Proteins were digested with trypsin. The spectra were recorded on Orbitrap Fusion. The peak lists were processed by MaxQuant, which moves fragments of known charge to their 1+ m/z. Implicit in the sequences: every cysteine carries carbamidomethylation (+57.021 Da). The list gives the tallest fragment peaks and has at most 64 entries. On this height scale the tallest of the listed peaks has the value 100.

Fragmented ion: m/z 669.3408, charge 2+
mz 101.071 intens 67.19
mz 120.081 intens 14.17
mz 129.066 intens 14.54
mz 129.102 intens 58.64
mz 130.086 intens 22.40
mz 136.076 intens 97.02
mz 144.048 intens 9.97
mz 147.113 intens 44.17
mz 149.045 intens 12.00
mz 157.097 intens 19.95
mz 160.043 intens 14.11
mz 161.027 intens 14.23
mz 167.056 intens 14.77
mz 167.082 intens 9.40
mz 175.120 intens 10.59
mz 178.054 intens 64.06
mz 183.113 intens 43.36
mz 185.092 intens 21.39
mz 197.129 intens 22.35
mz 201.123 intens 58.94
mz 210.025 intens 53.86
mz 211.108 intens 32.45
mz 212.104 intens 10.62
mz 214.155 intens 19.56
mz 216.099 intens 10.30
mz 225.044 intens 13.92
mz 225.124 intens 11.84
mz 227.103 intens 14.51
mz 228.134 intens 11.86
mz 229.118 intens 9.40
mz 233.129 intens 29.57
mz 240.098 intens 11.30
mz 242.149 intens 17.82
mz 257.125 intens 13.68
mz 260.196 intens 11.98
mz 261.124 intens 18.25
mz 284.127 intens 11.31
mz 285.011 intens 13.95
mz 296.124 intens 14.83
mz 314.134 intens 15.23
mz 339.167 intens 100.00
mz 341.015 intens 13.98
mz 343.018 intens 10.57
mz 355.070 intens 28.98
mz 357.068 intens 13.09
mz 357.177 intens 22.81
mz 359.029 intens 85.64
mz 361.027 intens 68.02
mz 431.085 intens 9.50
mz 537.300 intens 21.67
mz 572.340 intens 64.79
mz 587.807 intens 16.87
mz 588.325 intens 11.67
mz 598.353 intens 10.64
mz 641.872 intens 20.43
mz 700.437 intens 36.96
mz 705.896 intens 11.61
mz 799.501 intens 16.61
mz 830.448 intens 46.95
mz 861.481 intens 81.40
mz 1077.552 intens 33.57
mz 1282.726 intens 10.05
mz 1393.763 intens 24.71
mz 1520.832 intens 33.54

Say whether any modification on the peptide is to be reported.
No reportable modification.

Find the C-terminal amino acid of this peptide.
The residue is lysine (K).

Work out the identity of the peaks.
ion	m/z
y1	147.113
y2	260.196
y4	537.300
y7	861.481
y9	1077.552
y10++	587.807
b2	261.124
y1-H2O	129.102
y1-NH3	130.086
a2	233.129
PSE-H2O internal	296.124
PSE internal	314.134
immonium Y	136.076

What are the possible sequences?
YPSEPNINYIK (99%)